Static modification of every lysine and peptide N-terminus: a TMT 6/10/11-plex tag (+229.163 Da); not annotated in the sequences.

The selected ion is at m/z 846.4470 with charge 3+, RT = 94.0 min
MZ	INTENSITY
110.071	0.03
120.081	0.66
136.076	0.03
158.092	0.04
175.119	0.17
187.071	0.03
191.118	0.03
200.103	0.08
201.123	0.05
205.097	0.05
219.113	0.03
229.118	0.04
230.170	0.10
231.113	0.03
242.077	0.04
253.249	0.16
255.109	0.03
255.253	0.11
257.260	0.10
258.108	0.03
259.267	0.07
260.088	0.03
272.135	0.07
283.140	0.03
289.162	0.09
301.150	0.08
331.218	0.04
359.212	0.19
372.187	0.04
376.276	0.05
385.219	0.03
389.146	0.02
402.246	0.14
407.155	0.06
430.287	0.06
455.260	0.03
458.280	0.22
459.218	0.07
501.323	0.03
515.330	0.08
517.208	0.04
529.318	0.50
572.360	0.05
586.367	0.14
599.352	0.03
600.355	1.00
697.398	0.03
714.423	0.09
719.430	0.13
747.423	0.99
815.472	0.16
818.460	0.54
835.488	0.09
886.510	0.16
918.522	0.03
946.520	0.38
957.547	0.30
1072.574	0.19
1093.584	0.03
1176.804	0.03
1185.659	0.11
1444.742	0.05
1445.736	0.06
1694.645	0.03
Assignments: imm F = 120.081, y1-NH3 = 158.092, y1 = 175.119, internal DA = 187.071, internal AF-CO = 191.118, internal AQ = 200.103, internal DL-CO = 201.123, internal FG = 205.097, internal AF = 219.113, internal DL = 229.118, cleaved tag = 230.170, internal GSD-H2O = 242.077, internal DAA = 258.108, internal GSD = 260.088, y2-NH3 = 272.135, internal ATQ-H2O = 283.140, y2 = 289.162, internal ATQ = 301.150, a1 = 331.218, b1 = 359.212, internal AATQ = 372.187, y3-NH3 = 385.219, y3 = 402.246, internal FGSD = 407.155, a2 = 430.287, b2 = 458.280, a3 = 501.323, y4 = 515.330, b3 = 529.318, a4 = 572.360, y5 = 586.367, b4 = 600.355, y6-NH3 = 697.398, y6 = 714.423, a5 = 719.430, b5 = 747.423, y7 = 815.472, b6 = 818.460, y8 = 886.510, a7 = 918.522, b7 = 946.520, y9 = 957.547, y10 = 1072.574, b8 = 1093.584, y11 = 1185.659, y14 = 1444.742, y14 iso1 = 1445.736
Leading candidate: EVAAFAQFGSDLDAATQALLNR
Assignment confidence: near certain, 99%
Modified residues: only the fixed ones
Elemental formula: C109[13C]4H178N29[15N]O36
Calculated monoisotopic mass: 2536.3125 Da
Precursor mass error: +2.6 ppm
Share of listed intensity explained: 89%
Bonds covered: 19 of 21
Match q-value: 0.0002
Protein match: ATP synthase subunit alpha, mitochondrial (ATPA, P05493)
Species: Pisum sativum
Measured neutral mass: 2536.319 Da
Residues the ladder does not order: G9-D11

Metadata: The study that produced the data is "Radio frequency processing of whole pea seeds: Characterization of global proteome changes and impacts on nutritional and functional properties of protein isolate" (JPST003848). The sample analysed here came from Lathyrus oleraceus subsp. oleraceus. Recorded for this sample: material: seed protein isolate. Proteins were digested with trypsin. Instrument for these spectra: Q Exactive.